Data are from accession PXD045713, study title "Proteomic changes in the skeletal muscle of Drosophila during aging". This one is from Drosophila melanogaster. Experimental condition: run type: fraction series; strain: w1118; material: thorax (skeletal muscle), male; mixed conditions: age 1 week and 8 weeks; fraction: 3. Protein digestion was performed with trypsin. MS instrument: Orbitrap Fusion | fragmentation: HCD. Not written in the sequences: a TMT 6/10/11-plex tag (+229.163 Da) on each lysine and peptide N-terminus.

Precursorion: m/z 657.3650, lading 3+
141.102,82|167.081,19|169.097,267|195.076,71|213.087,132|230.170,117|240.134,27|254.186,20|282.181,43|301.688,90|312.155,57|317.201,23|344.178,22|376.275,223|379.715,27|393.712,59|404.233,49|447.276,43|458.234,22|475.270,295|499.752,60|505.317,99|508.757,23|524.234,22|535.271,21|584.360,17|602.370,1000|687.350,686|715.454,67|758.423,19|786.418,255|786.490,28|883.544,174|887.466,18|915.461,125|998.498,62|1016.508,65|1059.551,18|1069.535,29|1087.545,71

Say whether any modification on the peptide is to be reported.
No, there is none to report.

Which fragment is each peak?
376.275	y1 +K
505.317	y2 +E
602.370	y3 +P
301.688	y3++
715.454	y4 +I
786.490	y5 +A
883.544	y6 +P
317.201	b1 +S
404.233	b2 +S
475.270	b3 +A
687.350	b5 +PD
786.418	b6 +V
915.461	b7 +E
1016.508	b8 +T
1087.545	b9 +A
584.360	y3-H2O
998.498	b8-H2O
1069.535	b9-H2O
447.276	a3
758.423	a6
887.466	a7
1059.551	a9
141.102	int. AP-CO
169.097	int. AP
213.087	int. PD
240.134	int. APA
282.181	int. PAI
312.155	int. PDV
230.170	intact tag

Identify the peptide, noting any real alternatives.
1) SSAPDVETAPAIPEK (99%)

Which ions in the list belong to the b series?
b1, b2, b3, b5, b6, b7, b8 and b9.

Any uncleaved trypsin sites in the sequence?
No, none.

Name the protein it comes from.
Protein bangles and beads (bnb, P29746), residues 102 to 116.

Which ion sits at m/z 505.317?
The signal at m/z 505.317 is annotated y2: the last 2 residues (EK), charge 1+.